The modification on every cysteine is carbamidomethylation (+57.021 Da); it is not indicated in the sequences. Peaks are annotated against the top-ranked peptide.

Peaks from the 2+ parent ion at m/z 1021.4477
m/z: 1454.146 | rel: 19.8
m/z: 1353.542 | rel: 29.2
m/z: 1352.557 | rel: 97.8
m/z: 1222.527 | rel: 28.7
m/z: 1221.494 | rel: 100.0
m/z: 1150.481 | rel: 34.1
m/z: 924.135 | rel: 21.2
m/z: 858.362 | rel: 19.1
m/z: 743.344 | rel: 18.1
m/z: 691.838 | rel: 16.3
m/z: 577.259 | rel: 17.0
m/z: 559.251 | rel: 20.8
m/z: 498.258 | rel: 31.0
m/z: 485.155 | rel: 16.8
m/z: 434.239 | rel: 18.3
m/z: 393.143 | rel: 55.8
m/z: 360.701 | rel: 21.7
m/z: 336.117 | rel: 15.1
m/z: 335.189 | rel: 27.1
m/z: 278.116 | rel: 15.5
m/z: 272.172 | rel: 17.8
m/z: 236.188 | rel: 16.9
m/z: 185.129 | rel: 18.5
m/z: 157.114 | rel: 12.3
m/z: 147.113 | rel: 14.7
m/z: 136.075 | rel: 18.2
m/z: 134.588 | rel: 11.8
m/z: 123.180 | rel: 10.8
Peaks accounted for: {"immonium Y": 136.075, "y1+": 147.113, "b2+": 185.129, "int GGY": 278.116, "y3+": 335.189, "int GYD": 336.117, "int YDN": 393.143, "y4+": 498.258, "b6-H2O+": 559.251, "b6+": 577.259, "y6+": 743.344, "y7+": 858.362, "y9+": 1150.481, "y10+": 1221.494, "y11+": 1352.557}
Shortlist: {"LAGGYDLMAEYDNMYSTK": "99%"}
Modified residues: none; Chemical formula: C89H132N20O31S2; Calculated mass: 2040.8809 Da; Mass error: -0.0 ppm; Matched intensity: 68%; Backbone bonds with an ion: 10 of 17; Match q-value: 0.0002; Source protein: Antichymotrypsin-2-like isoform X1 (LOC113492637, A0A7E5VCJ0); Location: 285-302; Taxon: Trichoplusia ni; Measured neutral mass: 2040.881 Da; Order not shown by the fragments: L1-A2, G3-D6, E10-Y11, N13-M14, S16-T17

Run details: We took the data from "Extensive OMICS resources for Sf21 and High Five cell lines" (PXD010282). Organisms in this study: Spodoptera frugiperda and Trichoplusia ni. The sample: strain: High Five; material: cells; extract: tryptic peptides, high pH reversed-phase prefractionated; method: MaxQuant Andromeda peak list, HCD FTMS. Proteolysis was carried out with trypsin. The peak lists were processed by MaxQuant, which moves fragments of known charge to their 1+ m/z.